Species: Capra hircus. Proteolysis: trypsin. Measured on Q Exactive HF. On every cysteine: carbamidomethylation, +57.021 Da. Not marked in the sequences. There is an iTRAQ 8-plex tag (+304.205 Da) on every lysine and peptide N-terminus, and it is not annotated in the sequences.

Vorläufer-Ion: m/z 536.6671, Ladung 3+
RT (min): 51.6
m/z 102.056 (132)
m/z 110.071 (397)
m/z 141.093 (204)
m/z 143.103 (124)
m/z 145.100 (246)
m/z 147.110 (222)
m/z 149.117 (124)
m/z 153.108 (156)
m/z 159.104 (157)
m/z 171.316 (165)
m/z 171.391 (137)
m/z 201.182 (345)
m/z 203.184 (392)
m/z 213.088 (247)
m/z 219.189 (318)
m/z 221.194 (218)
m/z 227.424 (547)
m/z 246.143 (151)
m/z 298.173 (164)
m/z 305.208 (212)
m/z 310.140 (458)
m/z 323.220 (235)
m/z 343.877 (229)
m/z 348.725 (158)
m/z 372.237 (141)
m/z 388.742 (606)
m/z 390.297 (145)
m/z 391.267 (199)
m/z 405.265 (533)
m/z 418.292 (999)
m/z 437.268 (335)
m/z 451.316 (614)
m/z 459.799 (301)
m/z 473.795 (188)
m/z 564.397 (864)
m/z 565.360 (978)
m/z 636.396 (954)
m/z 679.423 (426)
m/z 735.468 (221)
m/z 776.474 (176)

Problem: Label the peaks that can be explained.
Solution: y_1 +K (451.32) | y_2 +L (564.40) | y_3 +N[Deamidated] (679.42) | y_4 +P (776.47) | y_4++ (388.74) | y_5++ +P (437.27) | b_1 +L (418.29) | b_2 +F (565.36) | b_3 +A (636.40) | b_4 +V (735.47) | a_1 (390.30) | intact tag (305.21)

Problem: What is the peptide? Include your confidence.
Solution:
- LFAVPPN[Deamidated]LK - almost certain, 99%